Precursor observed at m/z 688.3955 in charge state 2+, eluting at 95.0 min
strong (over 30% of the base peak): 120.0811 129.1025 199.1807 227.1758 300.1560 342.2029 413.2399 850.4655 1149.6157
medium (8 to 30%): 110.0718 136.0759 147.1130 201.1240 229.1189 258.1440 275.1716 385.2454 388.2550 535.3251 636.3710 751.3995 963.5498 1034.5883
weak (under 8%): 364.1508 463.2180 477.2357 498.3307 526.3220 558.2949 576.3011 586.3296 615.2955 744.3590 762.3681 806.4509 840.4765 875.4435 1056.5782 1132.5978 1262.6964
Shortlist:
- LLDAIVDTFLQK - 99%
Modifications: none
Elemental formula: C64H106N14O19
Bonds covered: 11 of 11
From protein: Polyamine-modulated factor 1 (Pmf1, Q9CPV5)
Residues: 34-45
Observed mass: 1374.776 Da
Peak labels: [(147.1130, "y1"), (275.1716, "y2"), (388.2550, "y3"), (535.3251, "y4"), (636.3710, "y5"), (751.3995, "y6"), (850.4655, "y7"), (963.5498, "y8"), (1034.5883, "y9"), (1149.6157, "y10"), (1262.6964, "y11"), (227.1758, "b2"), (342.2029, "b3"), (413.2399, "b4"), (526.3220, "b5"), (129.1025, "y1-18"), (258.1440, "y2-17"), (1132.5978, "y10-17"), (199.1807, "a2"), (385.2454, "a4"), (498.3307, "a5"), (201.1240, "int(LD-28)"), (229.1189, "int(LD)"), (300.1560, "int(LDA)"), (364.1508, "int(DTF)"), (463.2180, "int(VDTF)"), (477.2357, "int(DTFL)"), (120.0811, "F immonium")]

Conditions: organism=Mus musculus. Sample conditions: material: nuclear extract; extract: GFP-trap immunoprecipitate. Digestion of the proteins employed trypsin. The instrument was Q Exactive HF-X, and the fragmentation method was HCD.